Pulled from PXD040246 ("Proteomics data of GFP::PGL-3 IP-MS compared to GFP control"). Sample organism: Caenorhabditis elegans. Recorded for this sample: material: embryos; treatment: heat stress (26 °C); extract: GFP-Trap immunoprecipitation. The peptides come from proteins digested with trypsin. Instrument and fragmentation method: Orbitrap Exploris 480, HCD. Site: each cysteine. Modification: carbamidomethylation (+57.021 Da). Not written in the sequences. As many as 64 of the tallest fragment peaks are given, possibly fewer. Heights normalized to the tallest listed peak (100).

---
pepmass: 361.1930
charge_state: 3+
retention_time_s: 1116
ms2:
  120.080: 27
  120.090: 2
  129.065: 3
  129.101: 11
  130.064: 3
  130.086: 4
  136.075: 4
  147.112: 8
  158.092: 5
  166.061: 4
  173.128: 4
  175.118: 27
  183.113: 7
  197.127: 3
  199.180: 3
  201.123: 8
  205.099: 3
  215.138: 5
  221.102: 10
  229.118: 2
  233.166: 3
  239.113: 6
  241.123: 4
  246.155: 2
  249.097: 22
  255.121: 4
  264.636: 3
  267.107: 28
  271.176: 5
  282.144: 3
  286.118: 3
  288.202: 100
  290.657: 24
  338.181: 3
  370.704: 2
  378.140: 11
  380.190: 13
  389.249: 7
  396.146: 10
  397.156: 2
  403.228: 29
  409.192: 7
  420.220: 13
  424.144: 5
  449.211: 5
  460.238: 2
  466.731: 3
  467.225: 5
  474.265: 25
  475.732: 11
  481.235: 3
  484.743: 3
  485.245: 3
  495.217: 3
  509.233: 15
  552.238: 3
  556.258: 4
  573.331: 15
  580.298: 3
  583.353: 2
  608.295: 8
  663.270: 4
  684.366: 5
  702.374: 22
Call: LEHEVADLR (very high, 99%)
Molecular formula: C46H76N14O16; Calculated mass: 1080.5564 Da; Species: Caenorhabditis elegans; Precursor neutral mass: 1080.557 Da
Marked peaks:
288.20,y2
403.23,y3
267.11,int EH
175.12,y1
474.27,y4
249.10,int EH-H2O
702.37,y6
573.33,y5
509.23,b4
380.19,b3
420.22,y7^2
475.73,y8-H2O^2
608.30,b5
201.12,int EV-CO
239.11,int EH-CO
215.14,a2
271.18,y2-NH3
158.09,y1-NH3
684.37,y6-H2O
255.12,b4^2
485.25,y8^2 isotope
484.74,y8^2
481.24,a4
495.22,int EHEV
229.12,int EV